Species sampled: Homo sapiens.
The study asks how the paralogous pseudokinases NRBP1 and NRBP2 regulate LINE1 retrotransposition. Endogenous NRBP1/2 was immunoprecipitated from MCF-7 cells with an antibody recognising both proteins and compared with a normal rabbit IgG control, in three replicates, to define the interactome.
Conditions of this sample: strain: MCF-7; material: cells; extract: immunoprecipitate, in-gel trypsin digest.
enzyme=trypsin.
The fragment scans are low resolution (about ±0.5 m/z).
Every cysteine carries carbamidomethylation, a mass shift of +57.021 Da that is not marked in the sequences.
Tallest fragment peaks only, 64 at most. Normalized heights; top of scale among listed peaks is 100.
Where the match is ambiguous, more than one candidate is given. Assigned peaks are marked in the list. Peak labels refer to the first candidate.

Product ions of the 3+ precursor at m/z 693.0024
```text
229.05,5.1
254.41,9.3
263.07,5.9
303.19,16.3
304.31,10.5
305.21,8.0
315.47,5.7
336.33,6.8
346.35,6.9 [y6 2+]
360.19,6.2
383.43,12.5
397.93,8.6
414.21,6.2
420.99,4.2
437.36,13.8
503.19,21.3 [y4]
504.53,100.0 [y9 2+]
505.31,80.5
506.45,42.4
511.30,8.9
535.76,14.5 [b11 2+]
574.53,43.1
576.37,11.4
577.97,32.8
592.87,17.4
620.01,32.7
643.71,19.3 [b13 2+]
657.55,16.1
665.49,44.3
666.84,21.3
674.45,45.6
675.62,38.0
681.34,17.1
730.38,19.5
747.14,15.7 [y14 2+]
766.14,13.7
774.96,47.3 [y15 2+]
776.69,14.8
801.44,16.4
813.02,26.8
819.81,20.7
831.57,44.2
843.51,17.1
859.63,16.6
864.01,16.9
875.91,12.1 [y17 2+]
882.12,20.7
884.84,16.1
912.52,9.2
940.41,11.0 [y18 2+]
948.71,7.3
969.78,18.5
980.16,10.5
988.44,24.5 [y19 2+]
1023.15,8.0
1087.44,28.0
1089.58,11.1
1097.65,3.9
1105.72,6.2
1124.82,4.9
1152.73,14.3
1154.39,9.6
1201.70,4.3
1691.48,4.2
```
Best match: TPEISGDLADASQTSTLNEK (0.99)
PTMs: none | Bonds covered: 9 of 19 | Taxon: Homo sapiens | Order not shown by the fragments: I4-S5, D7-A11, S12-Q13, S15-T16, L17-K20